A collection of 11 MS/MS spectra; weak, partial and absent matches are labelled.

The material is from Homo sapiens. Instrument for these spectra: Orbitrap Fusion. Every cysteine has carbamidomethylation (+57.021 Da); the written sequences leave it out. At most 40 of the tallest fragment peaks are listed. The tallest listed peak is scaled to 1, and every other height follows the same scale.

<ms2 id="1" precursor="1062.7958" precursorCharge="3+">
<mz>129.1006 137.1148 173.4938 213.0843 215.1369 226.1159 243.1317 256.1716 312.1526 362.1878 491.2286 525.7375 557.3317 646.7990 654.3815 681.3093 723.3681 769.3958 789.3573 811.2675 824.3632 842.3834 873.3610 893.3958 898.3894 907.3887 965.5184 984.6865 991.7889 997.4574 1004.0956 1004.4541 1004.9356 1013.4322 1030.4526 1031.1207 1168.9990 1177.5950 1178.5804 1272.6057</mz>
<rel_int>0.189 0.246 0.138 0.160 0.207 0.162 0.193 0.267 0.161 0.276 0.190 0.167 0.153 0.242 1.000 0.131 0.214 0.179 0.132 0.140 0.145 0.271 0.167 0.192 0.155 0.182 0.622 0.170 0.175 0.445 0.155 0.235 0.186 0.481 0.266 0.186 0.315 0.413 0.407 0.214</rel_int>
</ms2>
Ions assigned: none made
Suggested sequence: unidentified
Observed mass: 3185.366 Da

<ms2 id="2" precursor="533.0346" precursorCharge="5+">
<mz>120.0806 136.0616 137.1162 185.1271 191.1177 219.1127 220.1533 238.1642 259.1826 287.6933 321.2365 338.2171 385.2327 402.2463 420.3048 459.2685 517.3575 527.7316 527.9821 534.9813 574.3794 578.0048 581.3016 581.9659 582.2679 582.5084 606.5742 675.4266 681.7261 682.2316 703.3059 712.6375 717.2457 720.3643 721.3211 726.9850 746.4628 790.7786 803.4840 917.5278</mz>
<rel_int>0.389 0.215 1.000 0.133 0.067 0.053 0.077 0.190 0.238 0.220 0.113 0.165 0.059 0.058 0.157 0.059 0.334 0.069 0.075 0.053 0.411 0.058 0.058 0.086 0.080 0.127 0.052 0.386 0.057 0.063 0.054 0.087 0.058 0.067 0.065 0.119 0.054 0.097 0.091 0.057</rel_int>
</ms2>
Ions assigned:
- Imm-F, 120.0806
- y1, 185.1271
- FA-CO internal, 191.1177
- FA internal, 219.1127
- b2-H2O, 220.1533
- b2, 238.1642
- y4^2, 259.1826
- y5^2, 287.6933
- y2, 321.2365
- y6^2, 338.2171
- b3, 385.2327
- y8^2, 402.2463
- y3, 420.3048
- y9^2, 459.2685
- y4, 517.3575
- y5, 574.3794
- y11^2, 581.3016
- y6, 675.4266
- y7, 746.4628
- y8, 803.4840
- y9, 917.5278
Suggested sequence: TK(+8)FAS(ph)DDEHDEHDENGATGPVK(+8)R(+10) - highly likely, 95%
Modified residues: a heavy SILAC label on K2, phosphorylation on S5, a heavy SILAC label on K22 and a heavy SILAC label on R23
Chemical formula: C87[13C]18H160N25[15N]8O45P
Cleavages seen: 12 of 22
Observed mass: 2660.137 Da

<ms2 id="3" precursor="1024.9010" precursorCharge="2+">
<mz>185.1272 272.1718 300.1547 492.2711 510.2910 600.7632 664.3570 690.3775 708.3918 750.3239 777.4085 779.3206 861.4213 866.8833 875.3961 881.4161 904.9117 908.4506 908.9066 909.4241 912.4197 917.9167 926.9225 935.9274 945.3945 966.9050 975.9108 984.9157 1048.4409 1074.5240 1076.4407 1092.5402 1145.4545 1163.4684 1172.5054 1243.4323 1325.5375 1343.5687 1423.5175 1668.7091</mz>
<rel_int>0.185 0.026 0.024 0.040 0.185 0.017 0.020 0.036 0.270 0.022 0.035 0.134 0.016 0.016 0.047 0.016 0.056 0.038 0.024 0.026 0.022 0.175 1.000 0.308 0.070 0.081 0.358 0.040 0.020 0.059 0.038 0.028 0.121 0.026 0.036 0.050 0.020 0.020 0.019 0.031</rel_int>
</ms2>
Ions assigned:
- y1, 185.1272
- y2, 300.1547
- y4, 510.2910
- y6-H2O, 690.3775
- y6, 708.3918
- y7-H3PO4, 777.4085
- b6, 779.3206
- y14-H3PO4^2, 866.8833
- y7, 875.3961
- y8-H3PO4, 908.4506
- b8-H3PO4, 945.3945
- precursor-H3PO4^2, 975.9108
- b9-H3PO4, 1076.4407
- y10-H3PO4, 1172.5054
- b10-H3PO4, 1243.4323
Suggested sequence: MSCFSR(+10)PS(ph)MS(ph)PTPLDR(+10) - more likely than not, 75%; else MSCFS(ph)R(+10)PSMS(ph)PTPLDR(+10) - less likely, 10%; else MS(ph)CFSR(+10)PSMS(ph)PTPLDR(+10) - less likely, 5%; else MSCFSR(+10)PS(ph)MSPT(ph)PLDR(+10) - less likely, 5%
The site of the modification is ambiguous.
Observed mass: 2047.787 Da

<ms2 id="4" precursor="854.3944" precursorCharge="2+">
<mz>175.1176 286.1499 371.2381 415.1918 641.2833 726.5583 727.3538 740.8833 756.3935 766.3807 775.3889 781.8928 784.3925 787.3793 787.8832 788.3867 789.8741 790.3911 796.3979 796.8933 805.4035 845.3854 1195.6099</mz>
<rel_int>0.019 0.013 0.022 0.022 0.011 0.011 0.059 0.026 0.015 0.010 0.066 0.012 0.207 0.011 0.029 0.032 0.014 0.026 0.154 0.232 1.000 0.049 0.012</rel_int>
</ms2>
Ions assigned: none made
Suggested sequence: none found
Observed mass: 1706.774 Da

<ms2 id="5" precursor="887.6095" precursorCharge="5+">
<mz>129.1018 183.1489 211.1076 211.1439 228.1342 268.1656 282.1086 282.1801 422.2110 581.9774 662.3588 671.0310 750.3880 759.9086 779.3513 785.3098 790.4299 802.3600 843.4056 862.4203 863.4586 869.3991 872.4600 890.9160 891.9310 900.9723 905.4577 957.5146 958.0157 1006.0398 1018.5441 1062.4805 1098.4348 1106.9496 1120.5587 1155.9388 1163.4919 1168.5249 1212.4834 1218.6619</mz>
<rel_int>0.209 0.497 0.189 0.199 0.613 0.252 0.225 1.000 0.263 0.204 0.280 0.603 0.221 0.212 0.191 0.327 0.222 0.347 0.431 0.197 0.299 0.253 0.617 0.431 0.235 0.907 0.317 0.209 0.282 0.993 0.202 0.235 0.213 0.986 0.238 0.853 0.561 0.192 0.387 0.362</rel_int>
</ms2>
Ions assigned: none made
Suggested sequence: no reliable match
Observed mass: 4433.011 Da

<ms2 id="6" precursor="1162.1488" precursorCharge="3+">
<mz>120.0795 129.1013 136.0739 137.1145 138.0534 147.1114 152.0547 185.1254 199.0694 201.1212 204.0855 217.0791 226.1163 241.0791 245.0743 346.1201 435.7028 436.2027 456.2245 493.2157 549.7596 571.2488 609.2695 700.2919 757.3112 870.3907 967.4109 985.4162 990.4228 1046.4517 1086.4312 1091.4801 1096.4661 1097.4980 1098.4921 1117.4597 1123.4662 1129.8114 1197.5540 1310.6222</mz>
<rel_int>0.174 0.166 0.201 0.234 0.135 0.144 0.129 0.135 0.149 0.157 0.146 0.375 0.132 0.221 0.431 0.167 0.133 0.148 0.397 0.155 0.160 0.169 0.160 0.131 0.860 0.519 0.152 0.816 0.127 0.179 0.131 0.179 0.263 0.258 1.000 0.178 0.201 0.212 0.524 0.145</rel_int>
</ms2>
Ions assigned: none made
Suggested sequence: no confident match
Observed mass: 3483.425 Da

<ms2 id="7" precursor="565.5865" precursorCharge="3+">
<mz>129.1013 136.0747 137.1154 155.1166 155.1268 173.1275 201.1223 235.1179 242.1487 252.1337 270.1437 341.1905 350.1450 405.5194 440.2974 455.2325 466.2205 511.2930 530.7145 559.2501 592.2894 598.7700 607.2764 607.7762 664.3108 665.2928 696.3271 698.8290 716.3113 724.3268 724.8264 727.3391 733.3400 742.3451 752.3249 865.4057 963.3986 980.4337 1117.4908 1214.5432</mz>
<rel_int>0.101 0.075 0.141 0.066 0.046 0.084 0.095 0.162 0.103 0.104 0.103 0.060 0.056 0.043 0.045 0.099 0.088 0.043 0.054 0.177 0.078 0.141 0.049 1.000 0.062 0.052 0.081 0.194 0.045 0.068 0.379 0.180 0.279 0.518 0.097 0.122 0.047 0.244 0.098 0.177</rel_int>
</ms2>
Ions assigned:
- y1-H2O, 137.1154
- y1, 155.1268
- a2, 173.1275
- b2, 201.1223
- PH internal, 235.1179
- b3-H3PO4, 270.1437
- y3, 341.1905
- PHD internal, 350.1450
- y4, 455.2325
- y9^2, 559.2501
- y5, 592.2894
- y10-H2O^2, 598.7700
- y10^2, 607.7762
- y11^2, 664.3108
- y12-H3PO4^2, 698.8290
- y13-H3PO4^2, 742.3451
- y6, 752.3249
- y7, 865.4057
- y8-NH3, 963.3986
- y8, 980.4337
- y9, 1117.4908
- y10, 1214.5432
Suggested sequence: ISS(ph)IPHDLCHNGEK(+8) - almost certain, 98%
Modified residues: phosphorylation on S3 and a heavy SILAC label on K14
Chemical formula: C61[13C]6H108N19[15N]2O26PS
Cleavages seen: 11 of 13
Observed mass: 1693.738 Da

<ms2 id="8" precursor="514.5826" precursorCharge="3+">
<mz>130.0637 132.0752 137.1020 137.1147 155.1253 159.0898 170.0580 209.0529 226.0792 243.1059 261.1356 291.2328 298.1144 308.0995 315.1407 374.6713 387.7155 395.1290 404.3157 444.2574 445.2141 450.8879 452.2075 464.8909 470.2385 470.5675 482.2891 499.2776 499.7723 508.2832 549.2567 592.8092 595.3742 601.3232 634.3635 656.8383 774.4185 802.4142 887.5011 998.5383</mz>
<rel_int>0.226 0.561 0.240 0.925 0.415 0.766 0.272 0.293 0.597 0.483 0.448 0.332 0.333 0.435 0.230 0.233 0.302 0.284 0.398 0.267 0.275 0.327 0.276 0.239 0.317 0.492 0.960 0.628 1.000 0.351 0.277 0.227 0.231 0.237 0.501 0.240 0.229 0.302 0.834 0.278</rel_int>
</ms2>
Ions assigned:
- y1-H2O, 137.1147
- y1, 155.1253
- Imm-W, 159.0898
- b2-NH3, 226.0792
- b2, 243.1059
- y2, 291.2328
- y7-H3PO4^2, 387.7155
- y3, 404.3157
- y8-H3PO4^2, 444.2574
- y9-H3PO4^2, 508.2832
- y10-H3PO4^2, 601.3232
- y5, 634.3635
- y7-H3PO4, 774.4185
- y8-H3PO4, 887.5011
Suggested sequence: NQWQLS(ph)ADDLK(+8)K(+8) - almost certain, 99%
Modified residues: phosphorylation on S6, a heavy SILAC label on K11 and a heavy SILAC label on K12
Chemical formula: C51[13C]12H101N14[15N]4O24P
Cleavages seen: 5 of 11
Observed mass: 1540.726 Da

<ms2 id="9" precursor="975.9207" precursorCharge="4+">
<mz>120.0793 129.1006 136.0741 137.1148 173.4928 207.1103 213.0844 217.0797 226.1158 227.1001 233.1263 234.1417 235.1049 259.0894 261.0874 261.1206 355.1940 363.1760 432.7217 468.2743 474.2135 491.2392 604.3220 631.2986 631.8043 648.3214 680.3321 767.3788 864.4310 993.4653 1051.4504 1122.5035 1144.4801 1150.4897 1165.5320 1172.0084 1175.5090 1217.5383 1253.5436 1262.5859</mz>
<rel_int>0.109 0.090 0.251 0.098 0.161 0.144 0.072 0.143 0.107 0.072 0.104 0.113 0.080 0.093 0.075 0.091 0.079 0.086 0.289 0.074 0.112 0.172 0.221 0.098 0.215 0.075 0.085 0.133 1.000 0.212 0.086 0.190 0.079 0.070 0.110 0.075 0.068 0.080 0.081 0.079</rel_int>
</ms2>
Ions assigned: none made
Suggested sequence: not identified
Observed mass: 3899.654 Da

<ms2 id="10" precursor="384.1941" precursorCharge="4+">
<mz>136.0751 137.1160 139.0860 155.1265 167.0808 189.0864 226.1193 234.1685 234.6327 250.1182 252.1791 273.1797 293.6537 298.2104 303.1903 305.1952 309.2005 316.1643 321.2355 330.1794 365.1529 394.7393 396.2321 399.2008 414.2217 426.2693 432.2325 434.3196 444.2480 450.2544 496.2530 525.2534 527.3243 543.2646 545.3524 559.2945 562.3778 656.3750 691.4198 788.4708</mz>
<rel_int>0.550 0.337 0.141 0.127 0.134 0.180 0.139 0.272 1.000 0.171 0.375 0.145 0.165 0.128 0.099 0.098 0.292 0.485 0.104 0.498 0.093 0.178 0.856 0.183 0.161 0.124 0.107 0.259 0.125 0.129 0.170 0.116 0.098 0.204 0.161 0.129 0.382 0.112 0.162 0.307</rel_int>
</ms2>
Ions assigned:
- y1-H2O, 137.1160
- y1, 155.1265
- a2, 189.0864
- y4-NH3^2, 273.1797
- y2, 321.2355
- y10^4, 330.1794
- y6^2, 394.7393
- y3, 434.3196
- y7-H2O^2, 450.2544
- y4-NH3, 545.3524
- y4, 562.3778
- y5, 691.4198
- y6, 788.4708
Suggested sequence: SES(ph)PK(+8)EPEQLR(+10)K(+8) - more likely than not, 75%; else S(ph)ESPK(+8)EPEQLR(+10)K(+8) - less likely, 20%
The site of the modification is ambiguous.
Observed mass: 1532.747 Da

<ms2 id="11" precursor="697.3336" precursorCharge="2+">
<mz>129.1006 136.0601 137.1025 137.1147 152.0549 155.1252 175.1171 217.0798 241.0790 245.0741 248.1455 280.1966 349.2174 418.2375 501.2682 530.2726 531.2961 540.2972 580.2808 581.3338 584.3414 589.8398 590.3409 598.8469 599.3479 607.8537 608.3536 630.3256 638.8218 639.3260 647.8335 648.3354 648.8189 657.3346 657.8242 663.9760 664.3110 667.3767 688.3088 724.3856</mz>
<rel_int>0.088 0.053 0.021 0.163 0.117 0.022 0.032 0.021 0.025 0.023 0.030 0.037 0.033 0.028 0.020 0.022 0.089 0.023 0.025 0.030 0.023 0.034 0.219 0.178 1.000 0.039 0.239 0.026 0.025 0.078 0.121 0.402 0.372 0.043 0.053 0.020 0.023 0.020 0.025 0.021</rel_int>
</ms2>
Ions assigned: none made
Suggested sequence: unassigned
Observed mass: 1392.653 Da